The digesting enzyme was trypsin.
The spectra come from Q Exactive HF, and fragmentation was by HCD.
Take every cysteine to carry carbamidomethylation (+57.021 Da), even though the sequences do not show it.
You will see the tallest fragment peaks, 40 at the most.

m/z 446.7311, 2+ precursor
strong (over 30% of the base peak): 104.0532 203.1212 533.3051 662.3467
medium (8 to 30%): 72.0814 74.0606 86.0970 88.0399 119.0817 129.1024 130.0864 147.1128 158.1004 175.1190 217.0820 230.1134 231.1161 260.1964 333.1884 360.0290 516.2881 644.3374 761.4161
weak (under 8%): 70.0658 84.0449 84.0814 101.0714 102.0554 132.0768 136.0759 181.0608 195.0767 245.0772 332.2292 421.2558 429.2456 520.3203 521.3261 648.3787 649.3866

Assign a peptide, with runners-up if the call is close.
#1 MVESLGTR (99%)

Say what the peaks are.
Imm-V (72.0814) | Imm-T (74.0606) | Imm-E-H2O (84.0449) | Imm-L/I (86.0970) | Imm-E (102.0554) | Imm-M (104.0532) | y1 (175.1190) | a2 (203.1212) | ES internal (217.0820) | b2 (231.1161) | y3 (333.1884) | y4-NH3 (429.2456) | y5 (533.3051) | y6-H2O (644.3374) | y6 (662.3467) | y7 (761.4161)

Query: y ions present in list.
y1, y3, y5, y6 and y7.

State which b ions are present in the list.
b2.

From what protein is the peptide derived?
Hypoxanthine phosphoribosyltransferase (hpt, D8E030), residues 114 to 121.